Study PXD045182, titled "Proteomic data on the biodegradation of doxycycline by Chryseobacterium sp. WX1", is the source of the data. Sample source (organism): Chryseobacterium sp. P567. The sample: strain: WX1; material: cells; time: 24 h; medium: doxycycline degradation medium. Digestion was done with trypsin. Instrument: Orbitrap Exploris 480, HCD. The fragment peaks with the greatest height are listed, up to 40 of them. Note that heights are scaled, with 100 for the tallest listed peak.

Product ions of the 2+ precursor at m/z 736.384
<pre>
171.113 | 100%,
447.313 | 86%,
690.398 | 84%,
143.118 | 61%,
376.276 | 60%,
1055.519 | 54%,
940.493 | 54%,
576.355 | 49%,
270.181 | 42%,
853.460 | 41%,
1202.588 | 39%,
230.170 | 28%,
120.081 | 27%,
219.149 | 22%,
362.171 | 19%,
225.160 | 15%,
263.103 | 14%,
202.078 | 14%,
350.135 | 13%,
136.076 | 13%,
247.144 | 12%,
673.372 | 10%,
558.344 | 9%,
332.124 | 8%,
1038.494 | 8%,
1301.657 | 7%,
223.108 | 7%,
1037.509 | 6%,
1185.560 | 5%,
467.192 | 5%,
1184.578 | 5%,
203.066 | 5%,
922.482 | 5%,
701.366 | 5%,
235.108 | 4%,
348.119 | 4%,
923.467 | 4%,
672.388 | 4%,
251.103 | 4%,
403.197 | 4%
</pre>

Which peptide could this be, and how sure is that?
{"AVVFDSYNEAK(tmt)": "99%"}

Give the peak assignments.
{"376.28": "y1 +K(tmt)", "447.31": "y2 +A", "576.36": "y3 +E", "690.40": "y4 +N", "853.46": "y5 +Y", "940.49": "y6 +S", "1055.52": "y7 +D", "1202.59": "y8 +F", "1301.66": "y9 +V", "171.11": "b2 +AV", "270.18": "b3 +V", "558.34": "y3-H2O", "672.39": "y4-H2O", "673.37": "y4-NH3", "922.48": "y6-H2O", "923.47": "y6-NH3", "1037.51": "y7-H2O", "1038.49": "y7-NH3", "1184.58": "y8-H2O", "1185.56": "y8-NH3", "143.12": "a2", "203.07": "internal DS", "219.15": "internal VF-CO", "223.11": "internal SY-CO", "235.11": "internal FD-CO", "247.14": "internal VF", "251.10": "internal SY", "263.10": "internal FD", "332.12": "internal FDS-H2O", "350.14": "internal FDS", "362.17": "internal VFD", "120.08": "F immonium", "136.08": "Y immonium", "230.17": "tag ion"}

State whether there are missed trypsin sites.
No, none.

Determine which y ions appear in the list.
y1, y2, y3, y4, y5, y6, y7, y8 and y9.

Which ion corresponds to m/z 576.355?
You are looking at y3 at m/z 576.355, which corresponds to the last 3 residues (EAK), charge 1+.